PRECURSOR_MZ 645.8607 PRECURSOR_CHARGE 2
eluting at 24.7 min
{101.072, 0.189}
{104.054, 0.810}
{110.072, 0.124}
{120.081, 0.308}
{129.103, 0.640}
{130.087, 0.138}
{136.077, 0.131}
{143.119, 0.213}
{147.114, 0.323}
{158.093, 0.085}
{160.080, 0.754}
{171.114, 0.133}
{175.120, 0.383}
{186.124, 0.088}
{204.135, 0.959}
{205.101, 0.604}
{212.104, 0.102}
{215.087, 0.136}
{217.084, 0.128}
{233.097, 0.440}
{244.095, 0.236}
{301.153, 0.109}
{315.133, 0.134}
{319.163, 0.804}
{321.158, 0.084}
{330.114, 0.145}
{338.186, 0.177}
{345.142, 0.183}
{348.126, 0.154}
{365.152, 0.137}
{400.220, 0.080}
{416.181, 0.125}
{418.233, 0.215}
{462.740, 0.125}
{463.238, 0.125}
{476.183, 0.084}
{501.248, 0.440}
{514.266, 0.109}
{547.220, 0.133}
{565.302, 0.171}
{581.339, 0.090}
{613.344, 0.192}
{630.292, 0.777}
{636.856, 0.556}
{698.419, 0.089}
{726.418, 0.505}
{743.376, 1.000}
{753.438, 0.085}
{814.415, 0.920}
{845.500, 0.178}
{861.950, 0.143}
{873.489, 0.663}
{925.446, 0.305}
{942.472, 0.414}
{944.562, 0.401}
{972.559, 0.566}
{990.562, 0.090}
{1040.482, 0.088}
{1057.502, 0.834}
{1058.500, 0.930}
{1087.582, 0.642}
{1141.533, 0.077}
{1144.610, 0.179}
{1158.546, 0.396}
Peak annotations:
147.11 → y1 +K
204.14 → y2 +G
319.16 → y3 +N[+0.9840]
418.23 → y4 +V
565.30 → y5 +F
581.34 → y10²⁺
514.27 → b4
726.42 → b6 +VI
873.49 → b7 +F
972.56 → b8 +V
1087.58 → b9 +N[+0.9840]
1144.61 → b10 +G
129.10 → y1-H2O
130.09 → y1-NH3
186.12 → y2-H2O
301.15 → y3-H2O
400.22 → y4-H2O
944.56 → a8
636.86 → precursor-H2O²⁺
120.08 → F immonium
Proposed sequence: ERVEVIFVN[+0.9840]GK
Reliability: 98%
Alternative assignments: none found
PTMs: deamidation on N9
Elemental formula: C58H95N15O18
Monoisotopic mass: 1289.6980 Da
Bonds covered: 7 of 10
Protein match: Thiamine S protein (C3Y92_00785, A0A4P6HFC4)
Measured neutral mass: 1289.707 Da
Residues whose order the peaks leave open: R2-E4, V5-I6

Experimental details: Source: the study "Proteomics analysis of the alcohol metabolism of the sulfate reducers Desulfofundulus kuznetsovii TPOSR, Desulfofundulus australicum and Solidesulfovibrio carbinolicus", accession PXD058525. The proteins were cleaved with trypsin. Instrument = Orbitrap Exploris 480; fragmentation = HCD.